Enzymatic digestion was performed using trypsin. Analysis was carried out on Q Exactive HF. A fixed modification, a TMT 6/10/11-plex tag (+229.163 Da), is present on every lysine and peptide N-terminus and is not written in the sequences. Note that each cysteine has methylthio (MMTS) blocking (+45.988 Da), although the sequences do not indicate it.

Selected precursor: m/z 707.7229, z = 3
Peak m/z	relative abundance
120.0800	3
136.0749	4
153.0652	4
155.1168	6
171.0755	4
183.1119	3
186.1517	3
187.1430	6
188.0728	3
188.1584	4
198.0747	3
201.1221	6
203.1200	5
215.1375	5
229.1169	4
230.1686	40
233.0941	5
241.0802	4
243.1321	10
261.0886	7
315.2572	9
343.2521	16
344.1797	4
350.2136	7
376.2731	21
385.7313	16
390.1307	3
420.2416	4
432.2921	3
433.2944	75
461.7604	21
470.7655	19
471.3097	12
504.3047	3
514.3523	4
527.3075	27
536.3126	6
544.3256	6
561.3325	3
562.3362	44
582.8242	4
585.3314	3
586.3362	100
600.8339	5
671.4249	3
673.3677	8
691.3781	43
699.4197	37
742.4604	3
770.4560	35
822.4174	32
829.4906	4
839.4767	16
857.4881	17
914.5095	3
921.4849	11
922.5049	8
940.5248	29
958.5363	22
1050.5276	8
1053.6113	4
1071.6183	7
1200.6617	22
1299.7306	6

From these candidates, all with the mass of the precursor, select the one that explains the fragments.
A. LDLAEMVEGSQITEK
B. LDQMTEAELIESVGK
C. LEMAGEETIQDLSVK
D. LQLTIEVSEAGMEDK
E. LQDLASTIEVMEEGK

Best fit: E
Count of matched b and y ions: 2 for A, 4 for B, 2 for C, 3 for D and 17 for E.

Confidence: highly likely
Peak labels: 187.1430 -> internal TI-CO | 201.1221 -> internal DL-CO | 215.1375 -> internal TI | 229.1169 -> internal DL | 230.1686 -> intact tag | 233.0941 -> internal ME-CO | 243.1321 -> internal IE | 261.0886 -> internal ME | 315.2572 -> a1 | 343.2521 -> b1 | 344.1797 -> internal TIE | 376.2731 -> y1 | 390.1307 -> internal MEE | 433.2944 -> y2 | 471.3097 -> b2 | 544.3256 -> y3-H2O | 562.3362 -> y3 | 586.3362 -> b3 | 671.4249 -> a4 | 673.3677 -> y4-H2O | 691.3781 -> y4 | 699.4197 -> b4 | 742.4604 -> a5 | 770.4560 -> b5 | 822.4174 -> y5 | 829.4906 -> a6 | 839.4767 -> b6-H2O | 857.4881 -> b6 | 921.4849 -> y6 | 940.5248 -> b7-H2O | 958.5363 -> b7 | 1050.5276 -> y7 | 1053.6113 -> b8-H2O | 1071.6183 -> b8 | 1200.6617 -> b9 | 1299.7306 -> b10